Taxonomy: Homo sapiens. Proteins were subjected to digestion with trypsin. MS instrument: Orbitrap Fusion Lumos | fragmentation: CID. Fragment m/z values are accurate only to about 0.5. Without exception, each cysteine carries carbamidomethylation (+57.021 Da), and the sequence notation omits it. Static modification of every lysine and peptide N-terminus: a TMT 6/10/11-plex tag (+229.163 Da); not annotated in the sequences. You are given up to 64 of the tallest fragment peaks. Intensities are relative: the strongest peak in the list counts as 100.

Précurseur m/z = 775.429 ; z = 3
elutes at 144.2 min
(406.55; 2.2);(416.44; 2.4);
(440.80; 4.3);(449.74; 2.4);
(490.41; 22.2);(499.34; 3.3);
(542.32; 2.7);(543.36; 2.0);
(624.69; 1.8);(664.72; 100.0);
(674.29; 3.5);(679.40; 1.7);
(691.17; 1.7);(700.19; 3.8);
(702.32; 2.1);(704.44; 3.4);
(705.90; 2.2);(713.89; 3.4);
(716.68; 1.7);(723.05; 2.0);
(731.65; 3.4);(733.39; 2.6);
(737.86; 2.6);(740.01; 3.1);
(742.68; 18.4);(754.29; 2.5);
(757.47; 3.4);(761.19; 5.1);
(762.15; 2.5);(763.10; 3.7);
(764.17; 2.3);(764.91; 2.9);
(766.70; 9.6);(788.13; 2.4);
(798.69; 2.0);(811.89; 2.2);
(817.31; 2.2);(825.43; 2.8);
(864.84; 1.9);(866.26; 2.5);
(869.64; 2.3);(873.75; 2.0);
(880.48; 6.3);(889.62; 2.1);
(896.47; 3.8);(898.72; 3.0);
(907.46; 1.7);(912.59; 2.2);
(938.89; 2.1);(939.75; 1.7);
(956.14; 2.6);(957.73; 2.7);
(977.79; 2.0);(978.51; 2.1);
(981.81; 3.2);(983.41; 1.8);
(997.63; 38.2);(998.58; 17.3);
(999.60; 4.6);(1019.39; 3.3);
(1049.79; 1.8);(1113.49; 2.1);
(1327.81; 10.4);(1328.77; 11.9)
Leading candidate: ALQGPDSVPPGVVDAIYGALR (90%)
Formula: C102[13C]4H171N26[15N]O31
Monoisotopic mass: 2323.2739 Da
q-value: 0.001
Protein: Zinc finger FYVE domain-containing protein 26 (ZFYVE26, Q68DK2)
Position in protein: 203-223
Precursor neutral mass: 2323.265 Da
Peak assignments: 664.72 (y13^2) | 997.63 (b8) | 490.41 (b8-H2O^2) | 998.58 (b8 M+1) | 1327.81 (y13) | 880.48 (b7-H2O) | 757.47 (y15^2) | 713.89 (y14^2) | 898.72 (b7) | 542.32 (b3) | 956.14 (y19^2) | 416.44 (y4) | 977.79 (y9)